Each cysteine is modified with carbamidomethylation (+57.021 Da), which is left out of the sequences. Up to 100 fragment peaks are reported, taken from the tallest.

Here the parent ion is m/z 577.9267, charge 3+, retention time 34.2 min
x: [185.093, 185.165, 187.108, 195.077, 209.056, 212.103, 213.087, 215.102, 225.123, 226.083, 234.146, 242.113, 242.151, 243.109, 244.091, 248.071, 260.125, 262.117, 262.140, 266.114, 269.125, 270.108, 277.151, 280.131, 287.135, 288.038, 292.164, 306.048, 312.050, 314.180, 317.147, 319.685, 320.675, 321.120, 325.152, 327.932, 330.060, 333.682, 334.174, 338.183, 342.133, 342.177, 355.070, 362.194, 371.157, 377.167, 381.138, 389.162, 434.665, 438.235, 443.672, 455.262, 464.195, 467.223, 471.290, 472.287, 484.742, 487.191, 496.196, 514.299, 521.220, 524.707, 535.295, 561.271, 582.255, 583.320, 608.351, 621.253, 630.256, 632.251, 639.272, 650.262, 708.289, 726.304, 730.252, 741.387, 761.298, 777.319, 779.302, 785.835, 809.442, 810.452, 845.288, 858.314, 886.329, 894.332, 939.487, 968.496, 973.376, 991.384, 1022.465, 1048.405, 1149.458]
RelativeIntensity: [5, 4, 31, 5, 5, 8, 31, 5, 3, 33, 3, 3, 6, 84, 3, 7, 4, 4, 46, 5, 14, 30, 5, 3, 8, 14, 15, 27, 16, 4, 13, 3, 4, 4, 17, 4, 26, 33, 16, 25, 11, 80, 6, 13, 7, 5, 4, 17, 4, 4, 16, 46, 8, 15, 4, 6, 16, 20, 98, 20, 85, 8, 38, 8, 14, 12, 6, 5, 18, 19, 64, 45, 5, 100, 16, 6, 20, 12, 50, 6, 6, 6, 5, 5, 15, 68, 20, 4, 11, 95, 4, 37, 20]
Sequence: NQVIQTGPDEEGSDDK
Estimated confidence: confident
Other candidates: none
PTMs: none
Molecular formula: C69H110N20O32
Bond coverage: 13 of 15
Protein's organism: Homo sapiens
Assignments:
262.140 → y2
377.167 → y3
464.195 → y4
521.220 → y5
650.262 → y6
779.302 → y7
894.332 → y8
991.384 → y9
496.196 → y9^2
1048.405 → y10
524.707 → y10^2
1149.458 → y11
243.109 → b2
342.177 → b3
455.262 → b4
583.320 → b5
741.387 → b7
632.251 → y6-18
761.298 → y7-18
973.376 → y9-18
487.191 → y9-18^2
630.256 → y12-18^2
226.083 → b2-17
325.152 → b3-17
438.235 → b4-17
314.180 → a3
185.093 → internal-PD-28
213.087 → internal-PD
242.151 → internal-IQ
269.125 → internal-QTG-18
270.108 → internal-GPD
287.135 → internal-QTG
371.157 → internal-TGPD

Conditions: The biological material was derived from Homo sapiens. Dissociation method: HCD.